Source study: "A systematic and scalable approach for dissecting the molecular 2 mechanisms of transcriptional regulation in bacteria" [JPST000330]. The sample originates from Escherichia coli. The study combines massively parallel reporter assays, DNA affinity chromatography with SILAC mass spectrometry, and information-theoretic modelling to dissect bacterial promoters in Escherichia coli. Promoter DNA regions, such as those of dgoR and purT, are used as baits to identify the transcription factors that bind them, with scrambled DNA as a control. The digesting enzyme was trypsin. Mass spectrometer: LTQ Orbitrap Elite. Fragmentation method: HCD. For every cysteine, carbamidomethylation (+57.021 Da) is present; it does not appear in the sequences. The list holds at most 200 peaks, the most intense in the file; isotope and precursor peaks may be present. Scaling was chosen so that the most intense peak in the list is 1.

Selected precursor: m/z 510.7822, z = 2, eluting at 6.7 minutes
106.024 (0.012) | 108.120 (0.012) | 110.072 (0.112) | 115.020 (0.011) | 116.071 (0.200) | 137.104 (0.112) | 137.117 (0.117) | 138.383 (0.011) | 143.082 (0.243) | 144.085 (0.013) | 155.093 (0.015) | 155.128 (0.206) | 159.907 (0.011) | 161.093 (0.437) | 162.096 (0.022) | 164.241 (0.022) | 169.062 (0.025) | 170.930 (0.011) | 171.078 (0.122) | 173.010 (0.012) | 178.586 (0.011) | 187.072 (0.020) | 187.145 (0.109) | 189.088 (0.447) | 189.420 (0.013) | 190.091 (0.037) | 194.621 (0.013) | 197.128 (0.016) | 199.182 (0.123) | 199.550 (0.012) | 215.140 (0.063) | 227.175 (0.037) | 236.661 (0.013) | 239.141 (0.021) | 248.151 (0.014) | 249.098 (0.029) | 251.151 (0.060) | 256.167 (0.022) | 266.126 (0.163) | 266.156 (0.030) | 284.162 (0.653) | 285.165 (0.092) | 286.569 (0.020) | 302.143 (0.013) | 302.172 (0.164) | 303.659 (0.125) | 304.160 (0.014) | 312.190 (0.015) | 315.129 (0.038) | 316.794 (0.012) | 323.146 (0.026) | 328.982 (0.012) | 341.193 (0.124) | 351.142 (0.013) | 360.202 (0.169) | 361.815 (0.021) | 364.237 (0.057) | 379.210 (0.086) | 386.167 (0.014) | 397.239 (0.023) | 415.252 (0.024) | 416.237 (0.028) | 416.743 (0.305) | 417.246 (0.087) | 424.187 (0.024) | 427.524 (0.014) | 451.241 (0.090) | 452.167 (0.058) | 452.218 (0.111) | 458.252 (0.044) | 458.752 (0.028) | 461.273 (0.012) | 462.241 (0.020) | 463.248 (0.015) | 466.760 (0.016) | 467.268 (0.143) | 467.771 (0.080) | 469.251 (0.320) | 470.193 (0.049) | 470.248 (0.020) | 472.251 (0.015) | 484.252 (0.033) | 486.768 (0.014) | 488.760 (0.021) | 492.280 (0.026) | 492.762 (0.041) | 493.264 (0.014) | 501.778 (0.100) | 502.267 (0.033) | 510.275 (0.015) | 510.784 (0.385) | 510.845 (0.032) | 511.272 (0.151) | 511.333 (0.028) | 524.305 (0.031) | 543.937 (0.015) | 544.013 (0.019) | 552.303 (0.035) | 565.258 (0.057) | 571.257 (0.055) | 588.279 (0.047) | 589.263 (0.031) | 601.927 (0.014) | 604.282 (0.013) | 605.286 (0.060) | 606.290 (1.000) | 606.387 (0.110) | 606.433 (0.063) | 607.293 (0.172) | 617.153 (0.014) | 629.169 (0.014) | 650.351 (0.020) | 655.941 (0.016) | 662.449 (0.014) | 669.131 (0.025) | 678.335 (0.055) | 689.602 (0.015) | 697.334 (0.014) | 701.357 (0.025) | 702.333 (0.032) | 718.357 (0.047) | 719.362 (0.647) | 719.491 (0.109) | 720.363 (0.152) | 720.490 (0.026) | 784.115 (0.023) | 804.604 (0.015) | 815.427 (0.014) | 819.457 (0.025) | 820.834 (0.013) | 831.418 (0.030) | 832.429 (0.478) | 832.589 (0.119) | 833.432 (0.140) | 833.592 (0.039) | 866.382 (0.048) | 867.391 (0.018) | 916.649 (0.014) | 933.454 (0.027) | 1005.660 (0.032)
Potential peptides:
1. STLIHQGEK[+8.0142] - 0.99
Mass error: +0.7 ppm; Matched intensity: 41%; Bond coverage: 7 of 8; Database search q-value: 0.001; Protein: cAMP-activated global transcriptional regulator CRP (crp, P0ACK0); Neutral mass: 1019.550 Da
Ion assignments:
m/z 155.128: y1 +K[+8.0142]
m/z 341.193: y3 +GE
m/z 469.251: y4 +Q
m/z 303.659: y5^2 +H
m/z 360.202: y6^2 +I
m/z 416.743: y7^2 +L
m/z 467.268: y8^2 +T
m/z 189.088: b2 +ST
m/z 302.172: b3 +L
m/z 415.252: b4 +I
m/z 137.117: y1-H2O
m/z 266.156: y2-H2O
m/z 451.241: y4-H2O
m/z 171.078: b2-H2O
m/z 161.093: a2
m/z 501.778: precursor-H2O^2
m/z 502.267: precursor-NH3^2
m/z 510.784: precursor^2
m/z 169.062: internal-GE-H2O
m/z 187.072: internal-GE
m/z 187.145: internal-TL-CO
m/z 197.128: internal-TL-H2O
m/z 199.182: internal-LI-CO
m/z 215.140: internal-TL
m/z 227.175: internal-LI
m/z 251.151: internal-IH
m/z 266.126: internal-HQ
m/z 315.129: internal-QGE
m/z 323.146: internal-HQG
m/z 364.237: internal-LIH
m/z 379.210: internal-IHQ
m/z 110.072: immonium H
m/z 162.096: a2+i
m/z 190.091: b2+i
m/z 304.160: y5^2+i
m/z 417.246: y7^2+i
m/z 467.771: y8^2+i
m/z 470.248: y4+i